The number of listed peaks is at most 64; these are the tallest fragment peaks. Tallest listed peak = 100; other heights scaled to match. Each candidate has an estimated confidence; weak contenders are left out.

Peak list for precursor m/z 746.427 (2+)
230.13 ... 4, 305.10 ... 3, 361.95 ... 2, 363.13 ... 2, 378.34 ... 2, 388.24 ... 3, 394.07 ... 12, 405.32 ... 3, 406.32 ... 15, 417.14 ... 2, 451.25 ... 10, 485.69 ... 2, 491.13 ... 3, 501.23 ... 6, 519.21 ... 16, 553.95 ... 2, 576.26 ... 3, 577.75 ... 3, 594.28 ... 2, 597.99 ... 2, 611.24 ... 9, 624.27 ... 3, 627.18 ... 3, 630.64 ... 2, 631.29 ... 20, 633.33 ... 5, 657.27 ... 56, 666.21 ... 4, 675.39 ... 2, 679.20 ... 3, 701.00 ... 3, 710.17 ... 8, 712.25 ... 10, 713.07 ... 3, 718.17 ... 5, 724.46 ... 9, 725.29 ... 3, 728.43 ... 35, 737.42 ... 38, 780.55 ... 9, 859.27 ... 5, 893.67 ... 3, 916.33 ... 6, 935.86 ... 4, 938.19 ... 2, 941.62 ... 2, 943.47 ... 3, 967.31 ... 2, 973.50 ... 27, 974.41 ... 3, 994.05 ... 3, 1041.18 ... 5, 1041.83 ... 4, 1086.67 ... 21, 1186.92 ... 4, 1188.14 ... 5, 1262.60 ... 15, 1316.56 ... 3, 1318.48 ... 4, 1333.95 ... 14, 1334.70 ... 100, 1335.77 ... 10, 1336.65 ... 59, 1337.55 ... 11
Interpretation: (tmtpro)-TIGGFTC(cam)K(tmtpro)
Assignment confidence: 90%
Alternatives: (tmtpro)-TLGGFTC(cam)K(tmtpro) (10%)
Modifications: a TMTpro tag on the N-terminus, carbamidomethylation on C7 and a TMTpro tag on K8 | Intensity explained: 30% | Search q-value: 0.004 | Precursor neutral mass: 1490.839 Da | Specificity: one end was not made by the enzyme | Residues whose order the peaks leave open: none
Peak assignments (first sequence):
230.13 ... 4 none, 305.10 ... 3 none, 361.95 ... 2 none, 363.13 ... 2 none, 378.34 ... 2 a1, 388.24 ... 3 none, 394.07 ... 12 none, 405.32 ... 3 none, 406.32 ... 15 b1, 417.14 ... 2 none, 451.25 ... 10 y1, 485.69 ... 2 none, 491.13 ... 3 none, 501.23 ... 6 b2-H2O, 519.21 ... 16 b2, 553.95 ... 2 none, 576.26 ... 3 b3, 577.75 ... 3 none, 594.28 ... 2 y2-NH3, 597.99 ... 2 none, 611.24 ... 9 y2, 624.27 ... 3 none, 627.18 ... 3 none, 630.64 ... 2 none, 631.29 ... 20 none, 633.33 ... 5 b4, 657.27 ... 56 none, 666.21 ... 4 none, 675.39 ... 2 none, 679.20 ... 3 none, 701.00 ... 3 none, 710.17 ... 8 none, 712.25 ... 10 y3, 713.07 ... 3 y3 13C, 718.17 ... 5 none, 724.46 ... 9 none, 725.29 ... 3 none, 728.43 ... 35 none, 737.42 ... 38 p-H2O 2+, 780.55 ... 9 b5, 859.27 ... 5 y4, 893.67 ... 3 none, 916.33 ... 6 y5, 935.86 ... 4 none, 938.19 ... 2 none, 941.62 ... 2 none, 943.47 ... 3 none, 967.31 ... 2 none, 973.50 ... 27 y6, 974.41 ... 3 y6 13C, 994.05 ... 3 none, 1041.18 ... 5 none, 1041.83 ... 4 none, 1086.67 ... 21 y7, 1186.92 ... 4 none, 1188.14 ... 5 none, 1262.60 ... 15 none, 1316.56 ... 3 none, 1318.48 ... 4 none, 1333.95 ... 14 none, 1334.70 ... 100 none, 1335.77 ... 10 none, 1336.65 ... 59 none, 1337.55 ... 11 none

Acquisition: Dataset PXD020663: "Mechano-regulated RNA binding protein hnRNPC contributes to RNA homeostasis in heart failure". Species: Homo sapiens. Protease: trypsin. The peptide ions were fragmented by CID; the mass spectrometer was Orbitrap Fusion Lumos. Fragment tolerance: 0.5 m/z.